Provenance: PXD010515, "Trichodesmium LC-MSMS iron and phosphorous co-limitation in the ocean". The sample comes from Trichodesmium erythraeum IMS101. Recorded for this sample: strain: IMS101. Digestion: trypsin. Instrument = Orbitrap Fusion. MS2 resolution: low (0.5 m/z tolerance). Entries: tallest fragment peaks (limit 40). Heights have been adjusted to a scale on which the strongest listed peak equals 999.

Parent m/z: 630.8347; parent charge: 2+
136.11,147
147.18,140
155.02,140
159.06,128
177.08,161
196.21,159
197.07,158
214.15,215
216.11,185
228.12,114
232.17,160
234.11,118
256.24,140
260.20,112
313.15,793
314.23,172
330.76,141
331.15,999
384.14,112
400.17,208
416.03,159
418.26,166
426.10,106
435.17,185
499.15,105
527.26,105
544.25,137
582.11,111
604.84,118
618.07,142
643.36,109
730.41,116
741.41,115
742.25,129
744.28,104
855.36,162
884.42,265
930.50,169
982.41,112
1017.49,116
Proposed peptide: KMANVVTVSPGTG (0.99)
PTMs: none | Calculated mass: 1259.6544 Da | Precursor mass error: +0.4 ppm | Share of listed intensity explained: 51% | Bond coverage: 7 of 12 | Organism: Trichodesmium erythraeum | Cleavage: one end was not made by the enzyme | Order taken from the database: K1-M2, A3-V5, S9-P10, T12-G13
Fragment annotation: 159.06 is y2-H2O, 177.08 is y2, 216.11 is y3-H2O, 232.17 is a2, 234.11 is y3, 260.20 is b2, 313.15 is b3-H2O, 331.15 is y4 or b3, 400.17 is y5-H2O, 418.26 is y5, 527.26 is b5-NH3, 544.25 is b5, 643.36 is b6, 744.28 is b7, 930.50 is y10 or b9